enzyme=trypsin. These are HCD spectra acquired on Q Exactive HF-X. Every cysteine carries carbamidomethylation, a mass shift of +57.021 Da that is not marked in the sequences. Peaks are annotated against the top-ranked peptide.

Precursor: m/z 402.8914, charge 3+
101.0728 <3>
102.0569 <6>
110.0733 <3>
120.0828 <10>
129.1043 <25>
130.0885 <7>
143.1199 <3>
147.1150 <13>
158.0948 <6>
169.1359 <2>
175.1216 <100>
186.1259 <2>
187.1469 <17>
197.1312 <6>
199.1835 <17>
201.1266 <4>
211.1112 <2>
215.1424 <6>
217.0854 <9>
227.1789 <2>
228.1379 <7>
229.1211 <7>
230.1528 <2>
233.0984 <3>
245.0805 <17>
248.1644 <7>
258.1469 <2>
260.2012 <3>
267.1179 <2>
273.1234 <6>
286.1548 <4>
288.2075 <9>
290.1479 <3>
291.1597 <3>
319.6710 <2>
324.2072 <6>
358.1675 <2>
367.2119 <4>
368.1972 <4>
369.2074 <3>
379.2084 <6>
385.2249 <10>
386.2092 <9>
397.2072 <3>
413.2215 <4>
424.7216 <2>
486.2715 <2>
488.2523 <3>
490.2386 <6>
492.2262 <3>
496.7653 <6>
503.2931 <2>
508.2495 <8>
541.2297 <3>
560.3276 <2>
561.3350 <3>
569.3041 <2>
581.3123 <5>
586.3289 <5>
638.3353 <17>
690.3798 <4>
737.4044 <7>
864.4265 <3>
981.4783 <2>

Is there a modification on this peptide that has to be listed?
Modifications to report: none.

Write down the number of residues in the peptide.
10 residues.

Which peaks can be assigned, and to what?
129.1043  y1-H2O+
187.1469  a2+
147.1150  y1+
508.2495  y4+
130.0885  y1-NH3+
248.1644  y2+
197.1312  b2-H2O+
496.7653  y8++
490.2386  y4-H2O+
379.2084  y3+
102.0569  imm. E
215.1424  b2+
586.3289  b5+
368.1972  y6++
864.4265  y7+
369.2074  y9+++
488.2523  y8-NH3++
230.1528  y2-H2O+
569.3041  b5-NH3+

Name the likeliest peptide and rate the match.
TIKENIEMTK
Conf.: confident, 99%
Likely also present: LIDEVGPAHEK, 3+, precursor 403.22. Ions: b2+ 227.1789, y3+ 413.2215, y5+ 581.3123, y6+ 638.3353, y7+ 737.4044, y9+ 981.4783